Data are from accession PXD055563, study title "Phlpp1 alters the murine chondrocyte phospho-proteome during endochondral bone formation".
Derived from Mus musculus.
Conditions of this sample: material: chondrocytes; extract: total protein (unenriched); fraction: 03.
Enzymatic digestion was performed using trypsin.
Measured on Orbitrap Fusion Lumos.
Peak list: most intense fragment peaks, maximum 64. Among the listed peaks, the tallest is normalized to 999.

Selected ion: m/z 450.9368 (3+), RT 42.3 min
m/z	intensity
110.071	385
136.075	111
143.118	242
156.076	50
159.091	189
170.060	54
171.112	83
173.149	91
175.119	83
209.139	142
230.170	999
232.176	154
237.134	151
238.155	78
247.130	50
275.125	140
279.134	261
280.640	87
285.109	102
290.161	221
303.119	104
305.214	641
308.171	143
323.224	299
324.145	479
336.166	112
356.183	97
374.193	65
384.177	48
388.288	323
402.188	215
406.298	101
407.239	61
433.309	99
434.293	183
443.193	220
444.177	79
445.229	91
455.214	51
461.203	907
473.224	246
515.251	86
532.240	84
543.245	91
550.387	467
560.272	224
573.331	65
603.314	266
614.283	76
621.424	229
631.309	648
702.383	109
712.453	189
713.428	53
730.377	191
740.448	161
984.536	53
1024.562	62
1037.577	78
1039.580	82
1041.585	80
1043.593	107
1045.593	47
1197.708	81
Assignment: WHHVAVAVK(tmtpro), 99%
Modifications: a TMTpro tag on K9; Elemental formula: C58[13C]7H100N16[15N]2O13; Backbone bonds with an ion: 6 of 8; Protein match: Collagen alpha-2(XI) chain (Col11a2, Q64739); Precursor neutral mass: 1349.789 Da
Peak identities: [(110.071, "imm(H)"), (159.091, "imm(W)"), (280.640, "b4^2"), (305.214, "tag ion"), (308.171, "HVA internal"), (324.145, "b2"), (374.193, "HHV internal"), (407.239, "HVAV internal"), (433.309, "y1-H2O"), (434.293, "y1-NH3"), (443.193, "b3-H2O"), (445.229, "HHVA internal"), (461.203, "b3"), (550.387, "y2"), (560.272, "b4"), (603.314, "a5"), (621.424, "y3"), (631.309, "b5"), (702.383, "a6"), (730.377, "b6")]